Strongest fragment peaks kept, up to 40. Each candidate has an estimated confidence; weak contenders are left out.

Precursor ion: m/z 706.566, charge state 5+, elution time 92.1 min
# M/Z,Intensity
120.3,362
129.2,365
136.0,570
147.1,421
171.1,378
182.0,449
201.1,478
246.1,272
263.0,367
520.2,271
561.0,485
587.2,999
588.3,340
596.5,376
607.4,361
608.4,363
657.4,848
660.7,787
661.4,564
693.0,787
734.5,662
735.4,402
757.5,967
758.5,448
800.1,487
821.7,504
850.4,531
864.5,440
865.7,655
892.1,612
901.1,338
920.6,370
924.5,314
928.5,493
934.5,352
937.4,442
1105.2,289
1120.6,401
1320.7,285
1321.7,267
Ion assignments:
m/z 147.1: y1 +K
m/z 587.2: y6
m/z 1320.7: y13
m/z 734.5: y14 2+ +F
m/z 864.5: y16 2+ +FL
m/z 608.4: b9 2+
m/z 1105.2: b18 2+
m/z 129.2: y1-H2O
m/z 120.3: F immonium
m/z 136.0: Y immonium
m/z 588.3: y6 13C
m/z 1321.7: y13 13C
Candidate sequences:
#1 K(carb)LFDRYYGEVAEEGTFLFPHVADTLGALQAK: long shot
#2 (carb)-KLFDRYYGEVAEEGTFLFPHVADTLGALQAK: long shot
Measured neutral mass: 3527.794 Da

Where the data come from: Digestion protease: trypsin. Peptides were fragmented with HCD and the spectra were recorded on Orbitrap Fusion. Expect fragment mass errors of up to 0.5 m/z.